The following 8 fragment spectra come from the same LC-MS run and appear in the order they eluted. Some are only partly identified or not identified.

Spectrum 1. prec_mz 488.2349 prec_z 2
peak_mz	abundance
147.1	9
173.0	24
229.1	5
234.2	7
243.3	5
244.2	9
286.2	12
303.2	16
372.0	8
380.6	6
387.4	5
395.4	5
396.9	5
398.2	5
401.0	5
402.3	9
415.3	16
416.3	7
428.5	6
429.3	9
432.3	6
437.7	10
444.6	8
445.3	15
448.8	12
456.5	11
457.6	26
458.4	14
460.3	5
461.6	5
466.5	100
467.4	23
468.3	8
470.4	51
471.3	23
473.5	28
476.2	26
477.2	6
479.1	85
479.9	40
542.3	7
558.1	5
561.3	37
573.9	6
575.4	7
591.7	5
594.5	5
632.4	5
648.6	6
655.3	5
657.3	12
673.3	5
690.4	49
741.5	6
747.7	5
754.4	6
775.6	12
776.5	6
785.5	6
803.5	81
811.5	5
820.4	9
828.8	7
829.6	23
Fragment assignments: 147.1 -> y(1); 173.0 -> b(1); 229.1 -> y(2)-NH3; 286.2 -> b(2); 303.2 -> y(3); 402.3 -> y(7)^2; 415.3 -> b(3); 432.3 -> y(4); 479.1 -> precursor-H2O^2; 561.3 -> y(5); 655.3 -> b(5)-H2O; 690.4 -> y(6); 785.5 -> y(7)-H2O; 803.5 -> y(7); 811.5 -> b(7)-H2O; 829.6 -> b(7)
Call: [Carbamyl]-ELEEEGVK [85%]

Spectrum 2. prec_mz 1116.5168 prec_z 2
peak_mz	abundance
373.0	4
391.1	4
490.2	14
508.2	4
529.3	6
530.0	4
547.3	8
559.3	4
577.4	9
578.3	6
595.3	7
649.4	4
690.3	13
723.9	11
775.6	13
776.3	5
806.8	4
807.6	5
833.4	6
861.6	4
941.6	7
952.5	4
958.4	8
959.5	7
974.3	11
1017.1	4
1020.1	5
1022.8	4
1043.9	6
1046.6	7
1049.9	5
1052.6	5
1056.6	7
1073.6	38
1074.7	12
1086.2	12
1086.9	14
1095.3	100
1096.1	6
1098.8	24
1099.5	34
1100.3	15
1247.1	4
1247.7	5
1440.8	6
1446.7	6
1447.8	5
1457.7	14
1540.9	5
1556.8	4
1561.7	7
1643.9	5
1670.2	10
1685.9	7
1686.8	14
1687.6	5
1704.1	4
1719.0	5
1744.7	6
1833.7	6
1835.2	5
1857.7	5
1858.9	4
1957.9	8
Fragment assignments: 490.2 -> y(4); 529.3 -> y(5)-H2O; 547.3 -> y(5); 723.9 -> y(13)^2; 775.6 -> y(7); 958.4 -> a(9); 974.3 -> y(18)^2; 1046.6 -> y(9); 1446.7 -> y(13); 1447.8 -> y(13) iso1; 1457.7 -> b(13); 1556.8 -> b(14); 1561.7 -> y(14); 1685.9 -> b(15)
Call: [Carbamyl]-LEINGTDAEAERDVEGDVEK [85%]

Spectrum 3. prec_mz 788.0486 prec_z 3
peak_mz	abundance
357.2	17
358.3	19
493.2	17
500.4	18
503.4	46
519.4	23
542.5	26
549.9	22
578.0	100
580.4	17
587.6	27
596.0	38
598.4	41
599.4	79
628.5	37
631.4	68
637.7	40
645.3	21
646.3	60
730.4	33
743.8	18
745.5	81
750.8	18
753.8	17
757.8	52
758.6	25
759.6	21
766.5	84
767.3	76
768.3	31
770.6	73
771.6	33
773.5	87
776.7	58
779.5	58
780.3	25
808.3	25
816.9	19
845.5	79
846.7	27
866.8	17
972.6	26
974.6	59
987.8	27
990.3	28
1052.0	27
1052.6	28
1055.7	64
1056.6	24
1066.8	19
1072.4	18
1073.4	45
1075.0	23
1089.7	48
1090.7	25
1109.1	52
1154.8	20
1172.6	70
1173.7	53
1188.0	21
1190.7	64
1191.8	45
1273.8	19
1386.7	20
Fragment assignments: 503.4 -> y(4); 596.0 -> y(10)^2; 631.4 -> y(5); 637.7 -> b(12)^2; 645.3 -> y(11)^2; 730.4 -> y(6); 816.9 -> b(15)^2; 845.5 -> y(7); 846.7 -> y(7) iso1; 866.8 -> b(16)^2; 972.6 -> b(9); 974.6 -> y(8); 987.8 -> b(18)^2; 1052.0 -> b(19)^2; 1089.7 -> y(9); 1090.7 -> y(9) iso1; 1172.6 -> b(11); 1173.7 -> b(11) iso1; 1190.7 -> y(10); 1191.8 -> y(10) iso1; 1273.8 -> b(12)
Call: GLGIEK[Carbamyl]DDTTVTDEDVQNELK [35%] / [Carbamyl]-GLGIEKDDTTVTDEDVQNELK [30%]

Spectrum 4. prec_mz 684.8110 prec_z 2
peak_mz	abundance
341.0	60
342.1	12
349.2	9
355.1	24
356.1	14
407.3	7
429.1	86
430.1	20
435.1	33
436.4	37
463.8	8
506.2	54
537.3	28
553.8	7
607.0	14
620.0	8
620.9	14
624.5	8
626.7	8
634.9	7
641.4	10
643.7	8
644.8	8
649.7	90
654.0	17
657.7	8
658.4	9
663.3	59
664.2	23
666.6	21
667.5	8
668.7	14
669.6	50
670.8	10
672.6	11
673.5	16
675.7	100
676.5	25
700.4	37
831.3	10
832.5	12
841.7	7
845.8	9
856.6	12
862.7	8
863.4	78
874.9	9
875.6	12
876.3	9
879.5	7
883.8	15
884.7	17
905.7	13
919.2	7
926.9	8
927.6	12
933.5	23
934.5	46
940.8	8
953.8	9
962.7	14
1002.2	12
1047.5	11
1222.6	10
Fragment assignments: 349.2 -> y(3); 407.3 -> a(3); 435.1 -> b(3); 436.4 -> y(4); 506.2 -> b(4); 537.3 -> y(5); 641.4 -> a(5); 675.7 -> precursor-H2O^2; 700.4 -> y(6); 832.5 -> b(6); 863.4 -> y(7); 933.5 -> b(7); 934.5 -> y(8); 1047.5 -> y(9); 1222.6 -> b(10)
Call: [Carbamyl]-YDLAYYTSMAK [85%]

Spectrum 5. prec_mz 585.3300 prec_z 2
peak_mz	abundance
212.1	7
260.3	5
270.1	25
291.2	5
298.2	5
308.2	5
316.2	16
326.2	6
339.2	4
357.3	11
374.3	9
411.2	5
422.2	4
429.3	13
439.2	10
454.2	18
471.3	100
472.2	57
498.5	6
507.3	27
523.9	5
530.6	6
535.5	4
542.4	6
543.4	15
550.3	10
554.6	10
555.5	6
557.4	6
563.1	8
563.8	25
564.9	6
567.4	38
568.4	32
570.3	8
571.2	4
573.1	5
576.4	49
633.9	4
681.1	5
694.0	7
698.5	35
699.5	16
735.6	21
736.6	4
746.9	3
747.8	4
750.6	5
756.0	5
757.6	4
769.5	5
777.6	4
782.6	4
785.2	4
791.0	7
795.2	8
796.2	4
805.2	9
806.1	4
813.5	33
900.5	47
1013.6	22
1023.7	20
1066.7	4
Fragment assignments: 260.3 -> y(2); 270.1 -> b(2); 339.2 -> b(3)-H2O; 357.3 -> b(3); 374.3 -> y(3); 454.2 -> b(4)-H2O; 471.3 -> y(4); 507.3 -> y(9)^2; 557.4 -> a(5); 567.4 -> b(5)-H2O; 576.4 -> precursor-H2O^2; 698.5 -> y(6); 813.5 -> y(7); 900.5 -> y(8); 1013.6 -> y(9); 1023.7 -> b(9)
Call: [Carbamyl]-ILSDLNPNIK [90%]

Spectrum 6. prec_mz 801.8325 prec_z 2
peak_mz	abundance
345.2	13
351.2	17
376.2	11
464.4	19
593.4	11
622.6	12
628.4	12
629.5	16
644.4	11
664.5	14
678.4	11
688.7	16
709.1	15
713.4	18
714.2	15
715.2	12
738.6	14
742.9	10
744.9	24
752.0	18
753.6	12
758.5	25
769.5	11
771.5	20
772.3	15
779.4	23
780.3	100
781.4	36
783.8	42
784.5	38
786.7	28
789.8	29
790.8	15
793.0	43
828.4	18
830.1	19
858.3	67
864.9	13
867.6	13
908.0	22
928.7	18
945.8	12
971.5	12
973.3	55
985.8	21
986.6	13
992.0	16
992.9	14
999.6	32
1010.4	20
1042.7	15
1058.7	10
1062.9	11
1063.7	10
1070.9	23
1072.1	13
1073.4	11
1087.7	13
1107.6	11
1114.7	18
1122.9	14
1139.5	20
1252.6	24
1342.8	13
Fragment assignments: 351.2 -> y(3); 376.2 -> b(3); 464.4 -> y(4); 593.4 -> y(5); 664.5 -> y(6); 752.0 -> y(13)^2; 793.0 -> precursor-H2O^2; 999.6 -> y(9); 1010.4 -> b(9); 1114.7 -> y(10); 1139.5 -> b(10); 1252.6 -> b(11); 1342.8 -> y(12)
Call: [Carbamyl]-GC[Carbamidomethyl]DLDGM[Oxidation]MAEIFGK [60%] / [Carbamyl]-GC[Carbamidomethyl]DLDGMM[Oxidation]AEIFGK [25%]

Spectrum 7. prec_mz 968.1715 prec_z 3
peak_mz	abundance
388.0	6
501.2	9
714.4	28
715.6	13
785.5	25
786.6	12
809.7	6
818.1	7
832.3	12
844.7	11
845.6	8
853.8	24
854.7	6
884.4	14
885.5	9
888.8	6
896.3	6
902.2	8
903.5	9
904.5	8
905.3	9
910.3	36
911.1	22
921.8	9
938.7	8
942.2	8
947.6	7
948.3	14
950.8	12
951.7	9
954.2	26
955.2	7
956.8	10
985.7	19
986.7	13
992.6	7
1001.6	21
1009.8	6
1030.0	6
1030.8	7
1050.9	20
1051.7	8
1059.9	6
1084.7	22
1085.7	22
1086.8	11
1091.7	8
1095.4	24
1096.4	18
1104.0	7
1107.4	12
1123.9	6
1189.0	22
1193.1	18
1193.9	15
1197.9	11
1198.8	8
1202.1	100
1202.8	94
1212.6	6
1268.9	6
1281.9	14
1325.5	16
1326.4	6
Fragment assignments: 388.0 -> b(3); 501.2 -> b(4); 714.4 -> y(7); 715.6 -> y(7) iso1; 785.5 -> y(8); 786.6 -> y(8) iso1; 818.1 -> b(14)^2; 853.8 -> b(15)^2; 884.4 -> y(9); 885.5 -> y(9) iso1; 910.3 -> b(16)^2; 985.7 -> y(10); 986.7 -> y(10) iso1; 1030.0 -> y(20)^2; 1084.7 -> y(11); 1197.9 -> y(12); 1198.8 -> y(12) iso1; 1202.1 -> y(23)^2; 1268.9 -> y(13)
Call: [Carbamyl]-ETNIPVFHDDQHGTAIVTVAGLVNALK [80%]

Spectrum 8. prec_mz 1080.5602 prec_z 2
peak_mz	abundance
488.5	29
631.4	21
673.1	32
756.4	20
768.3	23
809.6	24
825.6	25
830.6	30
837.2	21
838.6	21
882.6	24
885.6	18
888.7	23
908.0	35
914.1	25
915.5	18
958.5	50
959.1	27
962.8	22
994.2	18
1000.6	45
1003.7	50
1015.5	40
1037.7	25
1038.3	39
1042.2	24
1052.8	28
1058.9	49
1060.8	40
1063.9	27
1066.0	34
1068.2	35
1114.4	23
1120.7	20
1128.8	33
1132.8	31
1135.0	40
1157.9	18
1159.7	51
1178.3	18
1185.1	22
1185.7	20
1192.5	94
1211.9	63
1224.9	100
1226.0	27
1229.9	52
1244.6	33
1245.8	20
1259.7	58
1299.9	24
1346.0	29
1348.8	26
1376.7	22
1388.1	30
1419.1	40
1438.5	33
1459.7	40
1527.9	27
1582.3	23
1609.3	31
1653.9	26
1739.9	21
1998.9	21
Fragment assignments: 673.1 -> y(12)^2; 915.5 -> b(8); 1003.7 -> y(9); 1132.8 -> y(10); 1157.9 -> b(10); 1244.6 -> b(11); 1459.7 -> y(13)
Call: [Carbamyl]-NVMVTLDVLESVIDEAIEK [35%]

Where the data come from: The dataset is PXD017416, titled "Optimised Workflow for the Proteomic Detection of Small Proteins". The material is from Bacillus subtilis subsp. subtilis str. 168. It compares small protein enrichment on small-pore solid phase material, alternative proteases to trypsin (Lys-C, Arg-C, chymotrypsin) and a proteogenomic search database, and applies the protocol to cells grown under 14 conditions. Recorded for this sample: strain: 168 trp+; material: cells; extract: Lys-C digest; method: LTQ Orbitrap Elite, CID. The proteins had been digested by trypsin. Peptides were fragmented with CID. Low-resolution MS/MS; allow 0.5 m/z on fragment masses.